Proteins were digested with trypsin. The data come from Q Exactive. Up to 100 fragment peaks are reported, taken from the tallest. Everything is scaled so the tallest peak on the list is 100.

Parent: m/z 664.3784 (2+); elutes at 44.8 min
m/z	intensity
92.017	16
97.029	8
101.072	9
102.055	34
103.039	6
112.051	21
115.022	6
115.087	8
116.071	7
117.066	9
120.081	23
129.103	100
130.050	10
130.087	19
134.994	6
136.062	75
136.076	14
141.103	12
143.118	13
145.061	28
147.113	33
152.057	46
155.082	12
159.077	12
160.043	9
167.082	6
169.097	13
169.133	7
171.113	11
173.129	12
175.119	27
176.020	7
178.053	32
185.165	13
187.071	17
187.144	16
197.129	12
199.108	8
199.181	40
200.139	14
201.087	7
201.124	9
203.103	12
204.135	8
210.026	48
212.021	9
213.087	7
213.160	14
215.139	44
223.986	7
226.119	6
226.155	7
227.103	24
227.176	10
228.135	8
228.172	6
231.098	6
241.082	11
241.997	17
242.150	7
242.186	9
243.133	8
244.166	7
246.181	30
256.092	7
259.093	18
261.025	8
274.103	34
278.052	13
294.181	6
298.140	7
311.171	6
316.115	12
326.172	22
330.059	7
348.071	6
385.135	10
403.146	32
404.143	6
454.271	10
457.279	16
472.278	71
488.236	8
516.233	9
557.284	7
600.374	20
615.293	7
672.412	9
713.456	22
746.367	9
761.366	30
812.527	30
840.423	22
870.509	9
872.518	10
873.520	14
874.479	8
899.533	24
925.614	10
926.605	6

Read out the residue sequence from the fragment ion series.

Precursor: m/z 664.3784; charge: 2+; neutral mass: 1326.742 Da.

For the y series, read from the C-terminus and start from water plus a proton (19.018):
y1 147.113: +128.095 = K
y2 246.181: +99.068 = V
y4 472.278: +226.097 = a gap that may be E + P (this step gives no order)
y5 600.374: +128.096 = K
y6 713.456: +113.082 = L/I
y7 812.527: +99.071 = V
y8 925.614: +113.087 = L/I
MH+ minus the last y ion: 402.14 = unidentified residues

The b ladder begins at 1.007 (a proton) and is read from the N-terminus:
b2 145.061: +144.054 = a gap that may be G + S (this step gives no order)
b3 274.103: +129.042 = E
b4 403.146: +129.043 = E
b5 516.233: +113.087 = L/I
b6 615.293: +99.060 = V

The steps fix <gap 144.054>EELVLK<gap 226.097>VK, where a mass stands for residues that they leave open. Read L as L or I.

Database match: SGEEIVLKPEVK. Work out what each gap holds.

Gap 144.054 -> SG (144.053)
Gap 226.097 -> PE (226.095)
The whole peptide comes to 1326.739 Da, against 1326.742 measured.

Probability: 99%
Ion assignments:
E immonium	102.055
a2	117.066
y1-18	129.103
y1-17	130.087
b2	145.061
y1	147.113
y2-18	228.172
y2	246.181
b3-18	256.092
b3	274.103
int. GEE	316.115
int. PEV	326.172
b4-18	385.135
b4	403.146
y4-18	454.271
y4	472.278
a5	488.236
b5	516.233
y5	600.374
b6	615.293
y6	713.456
y7	812.527
y8	925.614